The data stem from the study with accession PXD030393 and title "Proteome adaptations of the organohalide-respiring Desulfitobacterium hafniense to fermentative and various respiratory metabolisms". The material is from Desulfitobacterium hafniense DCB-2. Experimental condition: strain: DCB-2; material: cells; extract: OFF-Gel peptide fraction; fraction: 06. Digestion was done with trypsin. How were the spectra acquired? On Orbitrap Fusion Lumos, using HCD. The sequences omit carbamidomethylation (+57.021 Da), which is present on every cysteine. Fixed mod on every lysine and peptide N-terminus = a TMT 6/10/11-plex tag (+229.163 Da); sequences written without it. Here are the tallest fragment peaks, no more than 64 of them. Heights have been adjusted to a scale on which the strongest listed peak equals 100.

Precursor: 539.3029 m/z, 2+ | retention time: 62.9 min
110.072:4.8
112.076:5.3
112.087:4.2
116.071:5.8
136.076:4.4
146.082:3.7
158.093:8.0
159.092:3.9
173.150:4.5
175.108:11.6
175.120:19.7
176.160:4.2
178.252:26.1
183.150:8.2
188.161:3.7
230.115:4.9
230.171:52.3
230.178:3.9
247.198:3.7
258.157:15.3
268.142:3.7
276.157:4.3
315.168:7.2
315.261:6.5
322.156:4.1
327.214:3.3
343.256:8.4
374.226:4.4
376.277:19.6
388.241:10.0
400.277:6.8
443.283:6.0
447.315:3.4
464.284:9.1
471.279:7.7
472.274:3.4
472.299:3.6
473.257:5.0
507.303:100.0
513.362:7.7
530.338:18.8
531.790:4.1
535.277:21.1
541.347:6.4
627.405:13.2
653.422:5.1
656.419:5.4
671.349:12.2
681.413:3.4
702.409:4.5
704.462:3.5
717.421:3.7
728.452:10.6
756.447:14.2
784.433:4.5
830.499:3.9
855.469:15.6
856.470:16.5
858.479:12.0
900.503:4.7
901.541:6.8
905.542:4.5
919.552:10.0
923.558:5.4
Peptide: IGLNEM[Oxidation]R
Conf.: fairly high
Alternatives: none found
Modifications: oxidation on M6 | Precursor mass error: +5.7 ppm | Bond coverage: 6 of 6 | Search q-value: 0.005 | Species: Desulfitobacterium hafniense | Neutral mass: 1076.591 Da
Marked peaks:
- 112.087: immonium R-NH3
- 158.093: y1-NH3
- 175.120: y1
- 230.171: cleaved tag
- 258.157: y2-CH4SO
- 315.261: a1
- 322.156: y2
- 343.256: b1
- 400.277: b2
- 507.303: precursor-CH4SO²⁺
- 513.362: b3
- 627.405: b4
- 671.349: y6-CH4SO
- 728.452: a5
- 756.447: b5